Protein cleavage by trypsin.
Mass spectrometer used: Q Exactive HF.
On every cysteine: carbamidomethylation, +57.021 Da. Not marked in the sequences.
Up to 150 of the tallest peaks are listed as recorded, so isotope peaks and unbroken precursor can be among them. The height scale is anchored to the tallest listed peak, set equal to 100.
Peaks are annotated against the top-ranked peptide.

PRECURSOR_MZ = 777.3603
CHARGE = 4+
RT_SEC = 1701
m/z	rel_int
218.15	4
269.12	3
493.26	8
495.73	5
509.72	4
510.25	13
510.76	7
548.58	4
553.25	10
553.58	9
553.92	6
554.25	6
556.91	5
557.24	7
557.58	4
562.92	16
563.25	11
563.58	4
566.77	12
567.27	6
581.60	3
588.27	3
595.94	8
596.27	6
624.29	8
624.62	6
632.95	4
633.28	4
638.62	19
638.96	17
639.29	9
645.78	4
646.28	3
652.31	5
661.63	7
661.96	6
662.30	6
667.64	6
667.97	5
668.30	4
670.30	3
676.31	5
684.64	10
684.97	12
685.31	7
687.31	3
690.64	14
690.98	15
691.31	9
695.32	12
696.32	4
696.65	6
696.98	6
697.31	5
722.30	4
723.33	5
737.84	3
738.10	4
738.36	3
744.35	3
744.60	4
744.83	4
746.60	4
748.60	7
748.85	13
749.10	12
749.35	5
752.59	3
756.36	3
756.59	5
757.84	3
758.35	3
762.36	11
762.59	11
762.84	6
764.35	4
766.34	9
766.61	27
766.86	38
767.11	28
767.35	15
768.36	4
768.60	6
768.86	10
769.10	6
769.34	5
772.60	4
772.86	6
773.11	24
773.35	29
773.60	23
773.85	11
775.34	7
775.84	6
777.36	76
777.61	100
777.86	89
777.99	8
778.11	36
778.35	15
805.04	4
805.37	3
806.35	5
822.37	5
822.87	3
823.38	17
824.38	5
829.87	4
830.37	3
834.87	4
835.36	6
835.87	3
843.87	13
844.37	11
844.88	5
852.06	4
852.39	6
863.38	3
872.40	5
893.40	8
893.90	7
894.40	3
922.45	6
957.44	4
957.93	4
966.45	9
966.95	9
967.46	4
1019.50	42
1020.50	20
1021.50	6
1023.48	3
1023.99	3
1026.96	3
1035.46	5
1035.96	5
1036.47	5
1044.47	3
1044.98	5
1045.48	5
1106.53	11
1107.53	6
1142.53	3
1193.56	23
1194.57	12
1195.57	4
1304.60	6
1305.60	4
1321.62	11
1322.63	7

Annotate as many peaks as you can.
218.15,y2
493.26,y5
509.72,b10++
510.25,y10++
510.76,y10++ M+1
553.25,b5
554.25,b5 M+1
562.92,b16+++
563.25,b16+++ M+1
563.58,b16+++ M+2
588.27,b11++
595.94,b17+++
596.27,b17+++ M+1
638.62,b18+++
638.96,b18+++ M+1
639.29,b18+++ M+2
645.78,b12++
646.28,b12++ M+1
652.31,y13-H2O++
667.64,b19+++
667.97,b19+++ M+1
668.30,b19+++ M+2
695.32,y7
696.32,y7 M+1
748.60,y29++++
748.85,y29++++ M+1
749.10,y29++++ M+2
749.35,y29++++ M+3
766.34,b15-H2O++
772.86,precursor-H2O++++
773.11,precursor-NH3++++
773.35,precursor-NH3++++ M+1
773.60,precursor-NH3++++ M+2
773.85,precursor-NH3++++ M+3
775.34,b15++
775.84,b15++ M+1
777.36,precursor++++
777.61,precursor++++ M+1
777.86,precursor++++ M+2
778.11,precursor++++ M+3
806.35,y8-NH3
823.38,y8
824.38,y8 M+1
834.87,b16-H2O++
835.36,b16-H2O++ M+1
835.87,b16-H2O++ M+2
843.87,b16++
844.37,b16++ M+1
844.88,b16++ M+2
852.06,y25+++
852.39,y25+++ M+1
863.38,b9-H2O
893.40,b17++
893.90,b17++ M+1
894.40,b17++ M+2
922.45,y9
957.93,y19-NH3++
966.45,y19++
966.95,y19++ M+1
967.46,y19++ M+2
1019.50,y10
1020.50,y10 M+1
1021.50,y10 M+2
1035.46,b20-H2O++
1035.96,b20-H2O++ M+1
1036.47,b20-H2O++ M+2
1044.47,b20++
1106.53,y11
1107.53,y11 M+1
1142.53,b22++
1193.56,y12
1194.57,y12 M+1
1195.57,y12 M+2
1304.60,y13-NH3
1305.60,y13-NH3 M+1
1321.62,y13
1322.63,y13 M+1

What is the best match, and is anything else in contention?
* DGSRHPGSSHR[Deamidated]DTASHVQSSPVQSDSSTAK (fairly high)